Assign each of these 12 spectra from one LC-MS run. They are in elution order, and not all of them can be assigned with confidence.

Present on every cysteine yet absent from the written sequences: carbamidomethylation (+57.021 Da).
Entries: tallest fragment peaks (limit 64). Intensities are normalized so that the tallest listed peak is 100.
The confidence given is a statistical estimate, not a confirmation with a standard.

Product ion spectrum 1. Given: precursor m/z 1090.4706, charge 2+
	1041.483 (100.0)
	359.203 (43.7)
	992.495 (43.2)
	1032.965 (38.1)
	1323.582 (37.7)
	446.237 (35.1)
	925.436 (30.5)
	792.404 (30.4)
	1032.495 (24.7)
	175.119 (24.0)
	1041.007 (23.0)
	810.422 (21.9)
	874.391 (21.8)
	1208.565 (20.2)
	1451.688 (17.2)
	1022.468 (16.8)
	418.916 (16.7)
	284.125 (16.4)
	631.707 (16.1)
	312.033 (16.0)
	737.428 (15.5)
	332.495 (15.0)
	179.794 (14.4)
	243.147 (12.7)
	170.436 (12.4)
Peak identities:
ion	m/z
y1	175.119
y3	359.203
y4	446.237
y7	810.422
y8	925.436
b9	874.391
y7-H2O	792.404
y9-H2O	1022.468
y11-H3PO4	1208.565
y12-H3PO4	1323.582
y13-H3PO4	1451.688
p-H3PO4++	1041.483
Hits:
- AGESANTKDS(ph)VDDNHLSPSR | very likely, 85%

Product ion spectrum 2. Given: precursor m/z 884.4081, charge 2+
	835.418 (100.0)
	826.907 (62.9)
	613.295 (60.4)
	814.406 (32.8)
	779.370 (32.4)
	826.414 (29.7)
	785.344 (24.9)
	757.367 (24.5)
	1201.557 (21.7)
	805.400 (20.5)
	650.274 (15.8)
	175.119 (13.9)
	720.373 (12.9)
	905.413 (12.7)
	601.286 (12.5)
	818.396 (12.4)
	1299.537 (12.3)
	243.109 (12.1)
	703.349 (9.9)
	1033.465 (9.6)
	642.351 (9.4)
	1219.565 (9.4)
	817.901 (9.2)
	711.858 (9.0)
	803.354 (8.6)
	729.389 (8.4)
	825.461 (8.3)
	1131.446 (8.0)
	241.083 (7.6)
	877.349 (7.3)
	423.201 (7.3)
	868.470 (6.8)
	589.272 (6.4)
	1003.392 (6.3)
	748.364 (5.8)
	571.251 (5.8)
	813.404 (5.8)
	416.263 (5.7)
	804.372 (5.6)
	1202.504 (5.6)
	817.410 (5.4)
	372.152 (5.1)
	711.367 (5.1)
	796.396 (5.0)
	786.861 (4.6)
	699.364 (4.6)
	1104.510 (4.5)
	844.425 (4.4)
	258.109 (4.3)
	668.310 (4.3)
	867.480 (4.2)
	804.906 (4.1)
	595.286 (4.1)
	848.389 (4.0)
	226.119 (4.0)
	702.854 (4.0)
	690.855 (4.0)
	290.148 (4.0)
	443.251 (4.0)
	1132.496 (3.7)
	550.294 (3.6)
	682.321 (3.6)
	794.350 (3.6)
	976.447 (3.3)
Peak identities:
ion	m/z
y1	175.119
y3	416.263
y7++	443.251
y9++	550.294
y7-H2O	867.480
y7-NH3	868.470
y12-H3PO4++	720.373
b5-H3PO4	571.251
b7-H3PO4	785.344
b13-H3PO4++	748.364
p-H3PO4++	835.418
Hits:
- TES(ph)RDVDSRPEIQR | likely, 65%
- T(ph)ESRDVDSRPEIQR | long shot, 15%
- TESRDVDS(ph)RPEIQR | long shot, 5%
The peaks do not settle the modification site.

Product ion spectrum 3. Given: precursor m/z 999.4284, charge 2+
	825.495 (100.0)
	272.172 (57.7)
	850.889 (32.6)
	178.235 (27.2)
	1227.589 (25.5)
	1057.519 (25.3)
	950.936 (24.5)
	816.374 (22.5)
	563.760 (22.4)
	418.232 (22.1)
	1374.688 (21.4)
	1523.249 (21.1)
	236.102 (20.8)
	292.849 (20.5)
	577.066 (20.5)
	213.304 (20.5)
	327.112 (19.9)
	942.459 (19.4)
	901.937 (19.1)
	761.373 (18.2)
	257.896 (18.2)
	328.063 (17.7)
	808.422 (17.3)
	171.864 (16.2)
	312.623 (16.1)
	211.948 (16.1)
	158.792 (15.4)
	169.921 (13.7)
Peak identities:
ion	m/z
y2	272.172
y7	825.495
y11	1227.589
y12	1374.688
y14++	816.374
y15-H3PO4++	850.889
Hits:
- AQS(ph)PCFGDDDPAKKEPR | very likely, 90%

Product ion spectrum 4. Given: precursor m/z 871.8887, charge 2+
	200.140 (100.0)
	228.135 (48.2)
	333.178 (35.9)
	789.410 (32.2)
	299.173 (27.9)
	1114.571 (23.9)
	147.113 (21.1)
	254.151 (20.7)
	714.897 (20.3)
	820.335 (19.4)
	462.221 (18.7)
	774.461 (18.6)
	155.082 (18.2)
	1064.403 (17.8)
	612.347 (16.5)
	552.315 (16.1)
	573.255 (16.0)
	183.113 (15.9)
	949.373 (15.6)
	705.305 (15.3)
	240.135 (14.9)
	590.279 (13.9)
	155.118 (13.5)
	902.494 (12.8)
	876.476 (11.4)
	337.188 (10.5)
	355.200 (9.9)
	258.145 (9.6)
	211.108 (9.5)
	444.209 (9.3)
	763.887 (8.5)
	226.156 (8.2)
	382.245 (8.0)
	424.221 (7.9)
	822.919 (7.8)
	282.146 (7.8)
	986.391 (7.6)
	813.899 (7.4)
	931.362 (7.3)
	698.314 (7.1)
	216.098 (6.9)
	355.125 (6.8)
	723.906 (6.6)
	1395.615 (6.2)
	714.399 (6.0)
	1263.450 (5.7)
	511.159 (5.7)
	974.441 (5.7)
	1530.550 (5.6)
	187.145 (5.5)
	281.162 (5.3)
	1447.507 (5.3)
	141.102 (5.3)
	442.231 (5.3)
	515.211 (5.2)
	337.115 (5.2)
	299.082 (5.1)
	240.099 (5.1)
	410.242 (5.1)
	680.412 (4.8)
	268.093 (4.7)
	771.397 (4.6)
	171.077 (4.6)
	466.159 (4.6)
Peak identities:
ion	m/z
y1	147.113
y7	789.410
y8	902.494
y10	1114.571
y7-H2O	771.397
Hits:
- LT(ph)SSCPDLPSQSDKK | toss-up, 40%
- LTS(ph)SCPDLPSQSDKK | long shot, 20%
- LTSS(ph)CPDLPSQSDKK | long shot, 20%
The peaks do not settle the modification site.

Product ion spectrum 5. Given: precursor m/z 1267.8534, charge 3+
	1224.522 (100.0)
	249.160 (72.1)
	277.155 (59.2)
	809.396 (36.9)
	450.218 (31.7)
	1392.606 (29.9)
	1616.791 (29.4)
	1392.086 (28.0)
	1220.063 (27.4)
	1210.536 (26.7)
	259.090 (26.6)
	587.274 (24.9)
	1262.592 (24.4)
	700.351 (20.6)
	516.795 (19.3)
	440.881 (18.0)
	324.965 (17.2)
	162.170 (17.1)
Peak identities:
ion	m/z
y4	450.218
y5	587.274
y6	700.351
y12	1262.592
y15	1616.791
b2	277.155
a2	249.160
int EE	259.090
Hits:
- IYYSEETSS(ph)DQGNEDEEEPKEASSSTELHSSEK | long shot, 15%
- IYYSEETS(ph)SDQGNEDEEEPKEASSSTELHSSEK | long shot, 15%
- IYYS(ph)EETSSDQGNEDEEEPKEASSSTELHSSEK | long shot, 15%
- IYYSEET(ph)SSDQGNEDEEEPKEASSSTELHSSEK | long shot, 10%
The peaks do not settle the modification site.

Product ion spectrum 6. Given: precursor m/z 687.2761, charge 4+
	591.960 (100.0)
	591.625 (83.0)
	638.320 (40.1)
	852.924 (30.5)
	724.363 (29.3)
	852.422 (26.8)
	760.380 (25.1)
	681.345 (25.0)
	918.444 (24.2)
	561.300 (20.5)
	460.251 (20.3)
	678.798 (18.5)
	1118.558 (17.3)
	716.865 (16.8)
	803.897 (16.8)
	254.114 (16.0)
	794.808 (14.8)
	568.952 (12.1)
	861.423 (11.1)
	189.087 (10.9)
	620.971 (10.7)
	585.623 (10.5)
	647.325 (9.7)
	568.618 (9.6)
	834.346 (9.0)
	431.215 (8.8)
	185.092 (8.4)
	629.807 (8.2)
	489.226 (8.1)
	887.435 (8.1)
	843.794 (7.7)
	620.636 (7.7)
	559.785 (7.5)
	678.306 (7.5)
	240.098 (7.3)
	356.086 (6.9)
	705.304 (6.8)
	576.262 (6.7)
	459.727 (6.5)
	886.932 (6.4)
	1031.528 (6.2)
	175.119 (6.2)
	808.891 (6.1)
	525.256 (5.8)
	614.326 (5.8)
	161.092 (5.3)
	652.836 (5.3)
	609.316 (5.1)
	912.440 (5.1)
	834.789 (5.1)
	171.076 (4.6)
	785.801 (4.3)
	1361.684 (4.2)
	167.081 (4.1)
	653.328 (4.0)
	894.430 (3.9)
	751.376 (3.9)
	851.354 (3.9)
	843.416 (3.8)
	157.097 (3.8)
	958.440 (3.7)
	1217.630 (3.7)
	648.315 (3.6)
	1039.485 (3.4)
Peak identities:
ion	m/z
y1	175.119
y4	489.226
y5	576.262
y6	705.304
y7	834.346
b13++	843.794
b13-H3PO4++	794.808
b13-H2O++	834.789
b14-H3PO4++	851.354
Hits:
- EREREDES(ph)EDESDILEESPCGR | toss-up, 50%
- EREREDESEDES(ph)DILEESPCGR | toss-up, 40%
The peaks do not settle the modification site.

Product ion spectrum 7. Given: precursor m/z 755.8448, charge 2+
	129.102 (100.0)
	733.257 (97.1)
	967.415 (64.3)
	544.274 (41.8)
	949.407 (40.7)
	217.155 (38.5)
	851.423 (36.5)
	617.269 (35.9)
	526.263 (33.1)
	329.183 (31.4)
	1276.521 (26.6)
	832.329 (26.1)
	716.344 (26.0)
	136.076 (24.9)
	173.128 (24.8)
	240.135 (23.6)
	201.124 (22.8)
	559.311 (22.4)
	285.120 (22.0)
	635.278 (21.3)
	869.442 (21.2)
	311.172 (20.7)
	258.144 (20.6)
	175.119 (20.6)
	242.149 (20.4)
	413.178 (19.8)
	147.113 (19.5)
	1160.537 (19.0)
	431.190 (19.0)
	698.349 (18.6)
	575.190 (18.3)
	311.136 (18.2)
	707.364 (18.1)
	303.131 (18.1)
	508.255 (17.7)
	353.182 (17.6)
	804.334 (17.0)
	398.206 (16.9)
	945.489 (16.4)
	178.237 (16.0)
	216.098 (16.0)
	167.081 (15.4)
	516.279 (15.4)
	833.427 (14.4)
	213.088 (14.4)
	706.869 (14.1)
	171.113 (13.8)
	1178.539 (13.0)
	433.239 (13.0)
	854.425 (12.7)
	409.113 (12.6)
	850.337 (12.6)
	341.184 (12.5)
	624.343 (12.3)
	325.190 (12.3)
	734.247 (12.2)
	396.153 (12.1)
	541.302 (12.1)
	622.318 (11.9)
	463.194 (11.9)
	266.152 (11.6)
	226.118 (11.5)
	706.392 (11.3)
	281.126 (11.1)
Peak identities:
ion	m/z
y2	217.155
y6	559.311
y10	967.415
b3	242.149
b4	329.183
b6	544.274
b8	698.349
y6-H2O	541.302
y10-H3PO4	869.442
y10-H2O	949.407
b4-H2O	311.172
b5-H2O	398.206
b6-H2O	526.263
b14-H2O	1276.521
a6	516.279
int GIS-H2O	240.135
int GIS	258.144
int SSQ-H2O	285.120
int SSQ	303.131
int PGSS(ph)	409.113
Hits:
- AGISSQPGSS(ph)PSGTVV | likely, 70%
- AGISSQPGS(ph)SPSGTVV | long shot, 15%
The peaks do not settle the modification site.

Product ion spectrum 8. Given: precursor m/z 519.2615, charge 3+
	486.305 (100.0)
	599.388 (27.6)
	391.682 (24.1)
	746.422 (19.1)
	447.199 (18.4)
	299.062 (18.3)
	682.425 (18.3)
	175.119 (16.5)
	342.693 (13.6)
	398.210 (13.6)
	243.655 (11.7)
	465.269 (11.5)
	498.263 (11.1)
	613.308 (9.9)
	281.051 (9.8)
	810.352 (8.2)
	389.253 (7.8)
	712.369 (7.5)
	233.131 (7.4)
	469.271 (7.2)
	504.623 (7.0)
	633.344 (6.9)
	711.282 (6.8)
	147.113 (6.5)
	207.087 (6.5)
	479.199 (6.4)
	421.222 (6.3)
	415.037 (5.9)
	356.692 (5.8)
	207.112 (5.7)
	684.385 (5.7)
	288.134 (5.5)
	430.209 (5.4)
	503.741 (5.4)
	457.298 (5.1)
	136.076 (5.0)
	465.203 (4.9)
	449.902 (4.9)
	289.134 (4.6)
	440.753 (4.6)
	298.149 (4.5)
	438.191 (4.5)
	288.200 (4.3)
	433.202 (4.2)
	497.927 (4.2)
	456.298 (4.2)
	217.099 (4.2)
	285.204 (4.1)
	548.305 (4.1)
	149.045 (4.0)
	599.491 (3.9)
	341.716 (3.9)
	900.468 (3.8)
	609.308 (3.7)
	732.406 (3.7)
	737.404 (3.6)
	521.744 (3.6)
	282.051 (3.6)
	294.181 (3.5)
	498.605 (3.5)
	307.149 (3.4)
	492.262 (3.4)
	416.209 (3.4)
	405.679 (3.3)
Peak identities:
ion	m/z
y1	175.119
y2	288.200
y3	389.253
y4	486.305
y4++	243.655
y5	599.388
y6	746.422
b2	285.204
b6	711.282
b7	810.352
b7++	405.679
b8++	479.199
y6-CH4SO	682.425
b6-H3PO4	613.308
b7-H3PO4	712.369
b7-H3PO4++	356.692
b8-H3PO4++	430.209
p-CH4SO+++	497.927
Hits:
- RKS(ph)DSGVM(ox)LPTLR | likely, 65%
- RKSDS(ph)GVM(ox)LPTLR | long shot, 35%
The peaks do not settle the modification site.

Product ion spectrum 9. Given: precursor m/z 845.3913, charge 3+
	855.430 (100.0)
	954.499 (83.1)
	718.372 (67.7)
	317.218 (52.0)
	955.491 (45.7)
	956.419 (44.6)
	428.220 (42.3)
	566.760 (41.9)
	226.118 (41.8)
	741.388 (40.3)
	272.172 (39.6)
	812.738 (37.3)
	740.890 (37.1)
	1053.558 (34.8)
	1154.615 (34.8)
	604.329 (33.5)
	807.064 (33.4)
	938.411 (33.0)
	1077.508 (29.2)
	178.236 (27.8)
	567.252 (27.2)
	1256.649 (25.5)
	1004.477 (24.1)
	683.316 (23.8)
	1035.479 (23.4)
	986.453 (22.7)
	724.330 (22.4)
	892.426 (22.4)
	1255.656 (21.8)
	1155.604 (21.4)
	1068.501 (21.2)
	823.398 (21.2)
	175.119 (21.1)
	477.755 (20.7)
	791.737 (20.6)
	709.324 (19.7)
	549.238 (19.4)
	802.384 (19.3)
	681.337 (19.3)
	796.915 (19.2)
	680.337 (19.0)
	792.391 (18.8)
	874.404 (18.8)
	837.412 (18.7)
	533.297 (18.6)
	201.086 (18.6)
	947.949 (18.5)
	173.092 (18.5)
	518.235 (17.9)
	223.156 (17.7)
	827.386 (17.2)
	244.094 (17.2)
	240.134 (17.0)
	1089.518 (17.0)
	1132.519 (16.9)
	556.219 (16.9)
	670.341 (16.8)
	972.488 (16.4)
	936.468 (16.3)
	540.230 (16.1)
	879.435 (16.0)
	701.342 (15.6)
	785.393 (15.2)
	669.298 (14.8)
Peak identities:
ion	m/z
y3	317.218
y5	533.297
y6	604.329
y7	718.372
y8	855.430
y8++	428.220
y9	954.499
y9++	477.755
y10	1053.558
y11	1154.615
y12	1255.656
y14++	740.890
y7-NH3	701.342
b3-H3PO4	244.094
b6-H3PO4	567.252
b7-H3PO4	680.337
b9-H3PO4	956.419
p-H3PO4+++	812.738
int AT	173.092
int PQ	226.118
y14++ iso1	741.388
y12 iso1	1256.649
Hits:
- S(ph)SSSVHLM(ox)EPQTTVVHNATDGIK | toss-up, 45%
- SS(ph)SSVHLM(ox)EPQTTVVHNATDGIK | long shot, 25%
- SSS(ph)SVHLM(ox)EPQTTVVHNATDGIK | long shot, 15%
- SSSS(ph)VHLM(ox)EPQTTVVHNATDGIK | long shot, 15%
The peaks do not settle the modification site.

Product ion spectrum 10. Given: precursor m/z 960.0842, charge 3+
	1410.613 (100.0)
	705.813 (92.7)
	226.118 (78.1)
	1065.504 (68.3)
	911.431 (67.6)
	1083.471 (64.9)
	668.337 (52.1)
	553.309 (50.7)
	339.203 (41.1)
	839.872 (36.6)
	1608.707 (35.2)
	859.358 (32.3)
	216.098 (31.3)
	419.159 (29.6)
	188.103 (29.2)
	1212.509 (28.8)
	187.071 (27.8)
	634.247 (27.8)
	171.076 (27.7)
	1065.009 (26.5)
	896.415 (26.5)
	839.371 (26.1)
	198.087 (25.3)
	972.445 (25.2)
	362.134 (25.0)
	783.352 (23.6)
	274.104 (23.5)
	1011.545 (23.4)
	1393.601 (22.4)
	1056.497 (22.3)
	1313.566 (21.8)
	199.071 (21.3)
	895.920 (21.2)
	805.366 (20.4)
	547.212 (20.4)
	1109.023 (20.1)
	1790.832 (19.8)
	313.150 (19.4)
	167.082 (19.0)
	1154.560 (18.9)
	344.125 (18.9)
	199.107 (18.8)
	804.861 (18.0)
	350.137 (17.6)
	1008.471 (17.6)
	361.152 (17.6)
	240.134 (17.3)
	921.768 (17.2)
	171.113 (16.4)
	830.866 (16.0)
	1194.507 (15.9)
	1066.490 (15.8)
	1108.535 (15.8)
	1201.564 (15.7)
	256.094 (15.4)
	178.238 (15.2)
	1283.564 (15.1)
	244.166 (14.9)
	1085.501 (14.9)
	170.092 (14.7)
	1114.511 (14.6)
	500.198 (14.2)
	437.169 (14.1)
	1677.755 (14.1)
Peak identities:
ion	m/z
y3++	199.107
y4	553.309
y5	668.337
y6	783.352
y7	911.431
y9	1083.471
y10	1212.509
y11	1313.566
y12	1410.613
y12++	705.813
y14	1608.707
y14++	804.861
b2	216.098
y10-H2O	1194.507
y12-NH3	1393.601
y15-H3PO4	1677.755
y15-H3PO4++	839.371
y16-H3PO4	1790.832
y16-H3PO4++	895.920
y19-H3PO4++	1065.009
y20-H3PO4++	1108.535
y22-H3PO4++	1201.564
b2-H2O	198.087
b2-NH3	199.071
b3-H2O	361.152
b3-NH3	362.134
b4-NH3	419.159
b5-H2O	547.212
b6-H2O	634.247
b8-H2O	859.358
b9-H2O	972.445
a2	188.103
int GE	187.071
int PQ	226.118
int GES-H2O	256.094
int GES	274.104
int SPQ	313.150
int PQL	339.203
int YGE	350.137
int SYGE	437.169
int PTEGD	500.198
y14++ iso1	805.366
y15-H3PO4++ iso1	839.872
y16-H3PO4++ iso1	896.415
Hits:
- QSYGESPQLLS(ph)PTPTEGDQDDRSYK | near certain, 99%

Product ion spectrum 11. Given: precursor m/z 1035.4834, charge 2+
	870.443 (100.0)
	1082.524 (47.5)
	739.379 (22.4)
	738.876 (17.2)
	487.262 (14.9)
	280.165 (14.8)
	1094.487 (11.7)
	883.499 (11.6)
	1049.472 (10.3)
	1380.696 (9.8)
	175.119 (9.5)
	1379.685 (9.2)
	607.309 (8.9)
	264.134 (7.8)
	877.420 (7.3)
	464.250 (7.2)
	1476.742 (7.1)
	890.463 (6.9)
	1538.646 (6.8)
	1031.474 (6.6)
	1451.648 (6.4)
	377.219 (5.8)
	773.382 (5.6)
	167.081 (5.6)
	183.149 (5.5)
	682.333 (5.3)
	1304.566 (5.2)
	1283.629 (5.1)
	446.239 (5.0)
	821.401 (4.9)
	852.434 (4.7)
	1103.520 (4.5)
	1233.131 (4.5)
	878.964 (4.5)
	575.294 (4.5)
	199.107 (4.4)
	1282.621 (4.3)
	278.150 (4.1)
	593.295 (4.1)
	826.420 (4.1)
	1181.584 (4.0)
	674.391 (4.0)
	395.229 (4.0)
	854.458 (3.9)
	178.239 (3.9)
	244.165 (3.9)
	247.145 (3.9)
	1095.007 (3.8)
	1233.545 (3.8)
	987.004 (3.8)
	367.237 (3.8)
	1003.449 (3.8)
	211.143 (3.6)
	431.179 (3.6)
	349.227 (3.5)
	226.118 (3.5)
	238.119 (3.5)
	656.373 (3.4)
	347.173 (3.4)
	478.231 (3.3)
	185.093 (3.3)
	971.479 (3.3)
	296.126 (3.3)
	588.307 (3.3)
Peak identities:
ion	m/z
y1	175.119
y5	487.262
y6	588.307
y9	773.382
y10	870.443
y12	1082.524
y13	1181.584
y14	1282.621
y15	1379.685
y16	1476.742
y16++	738.876
y10-H2O	852.434
b3-H2O	296.126
b6-H3PO4	593.295
b9-H3PO4	890.463
int SP-H2O	167.081
int PL-CO	183.149
int SP	185.093
int PT	199.107
int PL	211.143
int PPTV	395.229
int PPTVPD	607.309
y16++ iso1	739.379
y14 iso1	1283.629
y15 iso1	1380.696
Hits:
- ESPLS(ph)PPTVPDPGGATPGSAR | likely, 70%
- ES(ph)PLSPPTVPDPGGATPGSAR | long shot, 30%
The peaks do not settle the modification site.

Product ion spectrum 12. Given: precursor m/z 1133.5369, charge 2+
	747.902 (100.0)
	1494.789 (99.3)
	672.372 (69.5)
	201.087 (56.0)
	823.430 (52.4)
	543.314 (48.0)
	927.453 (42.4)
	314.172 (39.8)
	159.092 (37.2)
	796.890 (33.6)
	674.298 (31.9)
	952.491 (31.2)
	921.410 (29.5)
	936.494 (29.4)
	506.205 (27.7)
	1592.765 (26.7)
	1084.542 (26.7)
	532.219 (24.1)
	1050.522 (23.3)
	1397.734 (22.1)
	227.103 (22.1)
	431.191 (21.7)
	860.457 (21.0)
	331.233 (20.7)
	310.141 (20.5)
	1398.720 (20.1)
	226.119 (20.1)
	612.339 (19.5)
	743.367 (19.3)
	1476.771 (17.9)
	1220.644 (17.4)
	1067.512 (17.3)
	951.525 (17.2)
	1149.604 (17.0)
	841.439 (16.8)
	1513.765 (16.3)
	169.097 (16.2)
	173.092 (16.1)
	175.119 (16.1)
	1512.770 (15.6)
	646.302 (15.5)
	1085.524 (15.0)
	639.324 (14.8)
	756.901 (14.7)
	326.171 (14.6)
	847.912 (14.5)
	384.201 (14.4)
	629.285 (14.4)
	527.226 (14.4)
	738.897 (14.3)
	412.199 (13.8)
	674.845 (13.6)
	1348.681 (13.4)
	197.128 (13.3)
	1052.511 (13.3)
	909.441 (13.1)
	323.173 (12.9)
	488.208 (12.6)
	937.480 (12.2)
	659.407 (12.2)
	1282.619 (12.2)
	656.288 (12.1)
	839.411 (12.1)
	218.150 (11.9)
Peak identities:
ion	m/z
y2	218.150
y3	331.233
y5	543.314
y8	921.410
y14	1592.765
y14++	796.890
y17++	909.441
b4	506.205
b6	674.298
y6-H3PO4	612.339
y8-H3PO4	823.430
y9-H3PO4	951.525
y13-H3PO4	1397.734
y14-H3PO4	1494.789
y14-H3PO4++	747.902
y17-H3PO4++	860.457
b6-H2O	656.288
a6	646.302
p-H3PO4++	1084.542
int PA	169.097
int GPA	226.119
int GPAP	323.173
int PDL	326.171
int WGPA	412.199
int PPTTFK	672.372
Imm-W	159.092
Hits:
- FDWGPAPPTTFKPNS(ph)PDLAK | near certain, 99%

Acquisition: Species: Mus musculus. The sample: strain: C57; material: sensorimotor cortex homogenate; treatment: monomeric alpha-synuclein (control); time: 3 months post-injection; extract: phosphopeptide enrichment (PolyMAC). The digestion used trypsin. Setup: Orbitrap Fusion Lumos, HCD.